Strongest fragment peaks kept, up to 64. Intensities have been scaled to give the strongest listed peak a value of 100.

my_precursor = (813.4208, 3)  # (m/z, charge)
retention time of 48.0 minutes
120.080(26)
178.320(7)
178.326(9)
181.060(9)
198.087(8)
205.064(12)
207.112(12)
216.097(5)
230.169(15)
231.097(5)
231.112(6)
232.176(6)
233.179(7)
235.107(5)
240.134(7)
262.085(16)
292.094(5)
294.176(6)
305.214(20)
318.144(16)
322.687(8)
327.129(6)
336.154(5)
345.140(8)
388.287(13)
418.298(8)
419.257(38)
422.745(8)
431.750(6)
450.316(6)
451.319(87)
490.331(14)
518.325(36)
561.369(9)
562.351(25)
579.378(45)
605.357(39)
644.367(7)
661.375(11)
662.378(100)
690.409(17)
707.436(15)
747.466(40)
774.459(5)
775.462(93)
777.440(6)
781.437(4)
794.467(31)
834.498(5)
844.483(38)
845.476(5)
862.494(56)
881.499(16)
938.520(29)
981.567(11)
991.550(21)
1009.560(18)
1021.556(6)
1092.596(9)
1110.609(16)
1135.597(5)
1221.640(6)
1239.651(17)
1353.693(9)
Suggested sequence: [TMTpro]-NVSGISFTENM[Oxidation]GSSQQK[TMTpro], secure
PTMs: a TMTpro tag on the N-terminus, oxidation on M11 and a TMTpro tag on K17
Error: +0.1 ppm
Explained intensity: 88%
Bond coverage: 16 of 16
Species: Homo sapiens
Order not shown by the fragments: none
Explained peaks:
120.080(26) "imm. F"
178.320(7) "none"
178.326(9) "none"
181.060(9) "none"
198.087(8) "internal SQ-H2O"
205.064(12) "internal M[Oxidation]G"
207.112(12) "internal SF-CO"
216.097(5) "internal SQ"
230.169(15) "none"
231.097(5) "internal TE"
231.112(6) "none"
232.176(6) "none"
233.179(7) "none"
235.107(5) "internal SF"
240.134(7) "none"
262.085(16) "internal NM[Oxidation]"
292.094(5) "internal M[Oxidation]GS"
294.176(6) "none"
305.214(20) "whole tag"
318.144(16) "internal SFT-H2O"
322.687(8) "none"
327.129(6) "internal TEN-H2O"
336.154(5) "internal SFT"
345.140(8) "internal TEN"
388.287(13) "none"
418.298(8) "none"
419.257(38) "b1+"
422.745(8) "none"
431.750(6) "none"
450.316(6) "none"
451.319(87) "y1+"
490.331(14) "a2+"
518.325(36) "b2+"
561.369(9) "y2-H2O+"
562.351(25) "y2-NH3+"
579.378(45) "y2+"
605.357(39) "b3+"
644.367(7) "b4-H2O+"
661.375(11) "none"
662.378(100) "b4+"
690.409(17) "y3-NH3+"
707.436(15) "y3+"
747.466(40) "a5+"
774.459(5) "none"
775.462(93) "b5+"
777.440(6) "y4-NH3+"
781.437(4) "none"
794.467(31) "y4+"
834.498(5) "a6+"
844.483(38) "b6-H2O+"
845.476(5) "none"
862.494(56) "b6+"
881.499(16) "y5+"
938.520(29) "y6+"
981.567(11) "a7+"
991.550(21) "b7-H2O+"
1009.560(18) "b7+"
1021.556(6) "y7-CH4SO+"
1092.596(9) "b8-H2O+"
1110.609(16) "b8+"
1135.597(5) "y8-CH4SO+"
1221.640(6) "b9-H2O+"
1239.651(17) "b9+"
1353.693(9) "b10+"

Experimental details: The sample was obtained from Homo sapiens. Sample conditions: strain: SK-N-BE(2)C; material: cells; medium: DMEM with 10% fetal bovine serum; mixed conditions: Regorafenib vs DMSO vehicle, DHODH shRNA knockdown vs LacZ control; fraction: fraction 7. Digest: trypsin. How were the spectra acquired? On Orbitrap Fusion Lumos, using HCD.